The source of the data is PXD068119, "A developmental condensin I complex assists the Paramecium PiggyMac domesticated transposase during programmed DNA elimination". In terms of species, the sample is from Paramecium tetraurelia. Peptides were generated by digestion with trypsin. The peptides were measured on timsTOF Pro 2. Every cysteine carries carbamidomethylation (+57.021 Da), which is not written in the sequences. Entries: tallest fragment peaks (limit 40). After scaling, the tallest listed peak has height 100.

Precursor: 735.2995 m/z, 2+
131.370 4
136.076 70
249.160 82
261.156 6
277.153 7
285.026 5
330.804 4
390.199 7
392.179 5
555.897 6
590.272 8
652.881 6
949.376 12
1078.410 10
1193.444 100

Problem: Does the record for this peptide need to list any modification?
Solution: No, none.

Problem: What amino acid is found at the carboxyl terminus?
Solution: Lysine, i.e. K.

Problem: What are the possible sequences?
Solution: YIDEDDEAEEGGK (almost certain, 99%)

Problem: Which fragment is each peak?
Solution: 261.16 y3 +GGK, 390.20 y4 +E, 590.27 y6 +AE, 949.38 y9 +DDE, 1078.41 y10 +E, 1193.44 y11 +D, 277.15 b2 +YI, 392.18 b3 +D, 249.16 a2, 136.08 Imm-Y

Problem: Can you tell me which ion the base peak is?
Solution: At m/z 1193.444: y11, corresponding to the last 11 residues (DEDDEAEEGGK), charge 1+.

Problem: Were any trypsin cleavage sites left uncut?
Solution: Missed sites: 0.

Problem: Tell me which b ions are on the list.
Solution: b2 and b3.